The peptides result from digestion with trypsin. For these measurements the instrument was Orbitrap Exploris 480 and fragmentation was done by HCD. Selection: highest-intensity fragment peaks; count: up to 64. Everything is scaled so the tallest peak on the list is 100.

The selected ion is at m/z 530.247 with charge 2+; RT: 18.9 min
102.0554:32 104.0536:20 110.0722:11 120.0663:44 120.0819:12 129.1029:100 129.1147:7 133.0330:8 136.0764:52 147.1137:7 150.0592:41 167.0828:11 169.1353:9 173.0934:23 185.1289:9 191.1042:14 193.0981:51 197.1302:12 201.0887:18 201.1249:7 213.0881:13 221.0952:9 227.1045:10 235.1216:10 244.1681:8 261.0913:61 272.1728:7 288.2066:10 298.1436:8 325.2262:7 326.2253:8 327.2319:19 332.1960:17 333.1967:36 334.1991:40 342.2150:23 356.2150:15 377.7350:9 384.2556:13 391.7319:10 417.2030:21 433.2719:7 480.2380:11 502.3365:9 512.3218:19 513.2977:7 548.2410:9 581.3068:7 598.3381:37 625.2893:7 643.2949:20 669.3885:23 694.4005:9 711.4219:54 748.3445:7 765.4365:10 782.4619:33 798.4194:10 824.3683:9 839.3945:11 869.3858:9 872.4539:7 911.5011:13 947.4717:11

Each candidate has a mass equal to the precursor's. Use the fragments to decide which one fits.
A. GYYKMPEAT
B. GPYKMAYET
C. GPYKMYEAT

Option: A; peptide: GYYKMPEAT.

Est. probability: 98%
Ions assigned: 102.06 -> y1-H2O; 104.05 -> imm M; 120.07 -> y1; 136.08 -> imm Y; 173.09 -> y2-H2O; 191.10 -> y2; 193.10 -> a2; 221.10 -> b2; 298.14 -> int(PEA); 417.20 -> y4; 548.24 -> y5; 625.29 -> b5-H2O; 643.29 -> b5; 839.39 -> y7; 869.39 -> b7